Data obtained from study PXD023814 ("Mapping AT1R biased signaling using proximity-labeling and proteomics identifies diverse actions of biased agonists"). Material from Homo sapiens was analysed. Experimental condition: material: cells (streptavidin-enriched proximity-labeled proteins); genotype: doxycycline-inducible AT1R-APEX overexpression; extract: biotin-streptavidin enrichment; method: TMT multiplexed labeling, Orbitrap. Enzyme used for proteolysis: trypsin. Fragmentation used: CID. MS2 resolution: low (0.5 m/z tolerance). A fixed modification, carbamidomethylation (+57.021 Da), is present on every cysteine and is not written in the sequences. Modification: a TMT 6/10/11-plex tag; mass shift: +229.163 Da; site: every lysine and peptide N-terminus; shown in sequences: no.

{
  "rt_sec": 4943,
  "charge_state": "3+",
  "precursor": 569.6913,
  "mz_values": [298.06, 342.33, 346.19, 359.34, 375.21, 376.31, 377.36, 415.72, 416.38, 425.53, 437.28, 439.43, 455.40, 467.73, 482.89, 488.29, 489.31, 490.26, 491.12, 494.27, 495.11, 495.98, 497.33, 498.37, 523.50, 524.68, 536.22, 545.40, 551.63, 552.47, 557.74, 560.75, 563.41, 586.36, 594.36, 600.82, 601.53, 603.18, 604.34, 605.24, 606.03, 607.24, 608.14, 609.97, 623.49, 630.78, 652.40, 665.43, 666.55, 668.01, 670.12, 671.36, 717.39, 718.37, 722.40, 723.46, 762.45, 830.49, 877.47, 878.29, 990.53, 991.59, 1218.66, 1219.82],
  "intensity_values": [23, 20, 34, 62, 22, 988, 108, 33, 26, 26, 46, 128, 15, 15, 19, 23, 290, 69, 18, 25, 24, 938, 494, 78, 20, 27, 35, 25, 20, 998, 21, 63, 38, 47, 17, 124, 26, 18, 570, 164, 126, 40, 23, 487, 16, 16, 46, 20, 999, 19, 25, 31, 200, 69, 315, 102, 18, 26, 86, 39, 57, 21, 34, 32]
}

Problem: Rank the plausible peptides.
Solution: GPIPPWLLDIK (almost certain)

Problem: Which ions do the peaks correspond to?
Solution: 666.55 is b10^2+; 552.47 is b8^2+; 376.31 is y1; 495.98 is b7^2+; 604.34 is y3; 497.33 is b3; 609.97 is b9^2+; 489.31 is y2; 717.39 is y4; 605.24 is y3 isotope; 439.43 is b6^2+; 600.82 is b9-H2O^2+; 377.36 is y1 isotope; 877.47 is b6; 498.37 is b3 isotope; 718.37 is y4 isotope; 490.26 is y2 isotope; 990.53 is b7; 586.36 is y3-H2O; 878.29 is b6 isotope; 1218.66 is b9; 346.19 is b5^2+; 415.72 is y5^2+; 1219.82 is b9 isotope; 830.49 is y5; 991.59 is b7 isotope; 594.36 is b4